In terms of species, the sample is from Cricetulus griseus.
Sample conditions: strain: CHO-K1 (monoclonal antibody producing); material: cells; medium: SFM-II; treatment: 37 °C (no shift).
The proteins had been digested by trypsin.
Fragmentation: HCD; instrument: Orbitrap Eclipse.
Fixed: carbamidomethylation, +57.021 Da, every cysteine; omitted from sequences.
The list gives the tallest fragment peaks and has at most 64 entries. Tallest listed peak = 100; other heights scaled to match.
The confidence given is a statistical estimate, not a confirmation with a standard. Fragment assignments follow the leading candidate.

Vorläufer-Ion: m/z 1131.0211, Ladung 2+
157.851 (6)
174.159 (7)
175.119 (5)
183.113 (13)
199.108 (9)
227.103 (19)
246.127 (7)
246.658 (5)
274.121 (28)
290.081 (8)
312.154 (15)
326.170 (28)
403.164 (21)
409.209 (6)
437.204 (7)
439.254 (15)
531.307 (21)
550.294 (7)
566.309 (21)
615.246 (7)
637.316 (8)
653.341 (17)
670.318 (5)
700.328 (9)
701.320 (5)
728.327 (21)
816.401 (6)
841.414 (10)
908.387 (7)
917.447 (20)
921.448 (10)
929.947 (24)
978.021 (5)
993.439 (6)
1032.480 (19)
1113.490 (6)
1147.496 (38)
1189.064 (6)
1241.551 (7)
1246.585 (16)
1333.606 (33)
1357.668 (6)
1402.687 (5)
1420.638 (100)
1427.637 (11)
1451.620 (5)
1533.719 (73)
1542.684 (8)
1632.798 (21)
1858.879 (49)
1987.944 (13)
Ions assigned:
- y1+, 175.119
- y4+, 566.309
- y5+, 653.341
- y6+, 816.401
- y7+, 917.447
- y8+, 1032.480
- y9+, 1147.496
- y10+, 1246.585
- y11+, 1333.606
- y12+, 1420.638
- y13+, 1533.719
- y14+, 1632.798
- y16+, 1858.879
- y16++, 929.947
- y17+, 1987.944
- b2+, 274.121
- b3+, 403.164
- b6+, 728.327
- b7+, 841.414
- b13-H2O+, 1427.637
- a2+, 246.127
- int(EP-CO), 199.108
- int(EP), 227.103
- int(CE), 290.081
- int(PEV), 326.170
- int(PEVL), 439.254
Best hit: LCEPEVLSSVDDTYSPFFR
Confidence: very strong, 99%
PTMs: only the fixed ones | Error: -3.6 ppm | Bonds covered: 14 of 18 | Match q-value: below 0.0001 | From protein: Zinc finger CCCH domain-containing protein 14 (Zc3h14, A0A8C2M7M1) | Order not shown by the fragments: L1-C2, P4-E5, P16-F18